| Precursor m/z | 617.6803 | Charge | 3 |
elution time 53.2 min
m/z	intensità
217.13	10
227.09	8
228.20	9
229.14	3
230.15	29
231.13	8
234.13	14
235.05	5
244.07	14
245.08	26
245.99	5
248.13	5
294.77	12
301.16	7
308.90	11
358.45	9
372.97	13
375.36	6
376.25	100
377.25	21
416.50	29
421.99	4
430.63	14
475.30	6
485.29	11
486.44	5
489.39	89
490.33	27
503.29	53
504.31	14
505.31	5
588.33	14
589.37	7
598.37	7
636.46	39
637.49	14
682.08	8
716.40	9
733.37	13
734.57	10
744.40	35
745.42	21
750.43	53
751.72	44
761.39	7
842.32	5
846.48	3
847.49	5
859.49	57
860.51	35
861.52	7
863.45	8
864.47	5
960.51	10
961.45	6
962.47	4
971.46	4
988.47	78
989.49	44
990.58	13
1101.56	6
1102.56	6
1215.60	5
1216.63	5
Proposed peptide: (+229.16)-ADSLQDEINFLK(+229.16)
Probability: 99%
Modifications: a TMT 6/10/11-plex tag on the N-terminus and a TMT 6/10/11-plex tag on K12
Precursor error: -0.0 ppm
Bond coverage: 10 of 11
Observed mass: 1850.019 Da
Residues the ladder does not order: D2-S3
Peak annotations:
301.16 b1
308.90 b4++
372.97 b5++
376.25 y1
377.25 y1 M+1
430.63 b6++
475.30 a3
485.29 b3-H2O
489.39 y2
490.33 y2 M+1
503.29 b3
504.31 b3 M+1
588.33 a4
598.37 b4-H2O
636.46 y3
637.49 y3 M+1
682.08 b10++
716.40 a5
744.40 b5
745.42 b5 M+1
750.43 y4
846.48 y5-NH3
859.49 b6
860.51 b6 M+1
863.45 y5
864.47 y5 M+1
971.46 b7-NH3
988.47 b7
989.49 b7 M+1
1101.56 b8
1215.60 b9

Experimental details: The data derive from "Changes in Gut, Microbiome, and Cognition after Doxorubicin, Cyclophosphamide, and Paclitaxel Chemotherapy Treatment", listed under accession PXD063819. Organism of origin: Mus musculus. enzyme=trypsin. Acquisition was done on Orbitrap Eclipse. Fragment m/z values are accurate only to about 0.5.